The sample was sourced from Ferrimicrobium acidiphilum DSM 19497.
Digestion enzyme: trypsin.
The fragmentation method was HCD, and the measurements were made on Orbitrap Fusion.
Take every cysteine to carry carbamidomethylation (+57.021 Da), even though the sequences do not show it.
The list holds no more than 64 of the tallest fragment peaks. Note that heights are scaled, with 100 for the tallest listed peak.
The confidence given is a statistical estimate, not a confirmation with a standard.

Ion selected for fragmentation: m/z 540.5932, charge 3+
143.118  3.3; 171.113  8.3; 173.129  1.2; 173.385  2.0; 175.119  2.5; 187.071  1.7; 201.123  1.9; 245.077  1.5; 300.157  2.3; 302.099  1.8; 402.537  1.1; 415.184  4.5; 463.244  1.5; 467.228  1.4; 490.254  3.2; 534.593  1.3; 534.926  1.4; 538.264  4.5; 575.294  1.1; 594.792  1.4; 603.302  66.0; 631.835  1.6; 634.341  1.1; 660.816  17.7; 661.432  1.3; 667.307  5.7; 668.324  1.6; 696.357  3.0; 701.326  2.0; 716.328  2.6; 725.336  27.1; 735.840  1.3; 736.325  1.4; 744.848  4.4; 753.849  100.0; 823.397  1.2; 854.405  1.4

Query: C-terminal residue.
Arginine, written R.

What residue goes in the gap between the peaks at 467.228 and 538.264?
The spacing of 71.036 matches alanine (A), whose residue mass is 71.037.

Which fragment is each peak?
753.849 y13++, 603.302 y10++, 725.336 y12++, 660.816 y11++, 171.113 b2, 667.307 y5, 415.184 b4, 538.264 y4, 744.848 y13-H2O++, 143.118 a2, 490.254 y8++, 716.328 y12-H2O++, 175.119 y1, 300.157 b3, 302.099 int. GED, 187.071 int. GE, 245.077 int. ED, 534.926 precursor-H2O+++ 13C, 594.792 y10-NH3++, 467.228 y3, 854.405 b8, 534.593 precursor-H2O+++, 823.397 y7

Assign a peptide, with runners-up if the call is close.
- LGEDPERGVEAYQ[+0.9840]R 0.98

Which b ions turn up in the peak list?
b2, b3, b4 and b8.

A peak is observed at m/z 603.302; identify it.
Ion y10++ is the peak at m/z 603.302: the last 10 residues (PERGVEAYQR), charge 2+.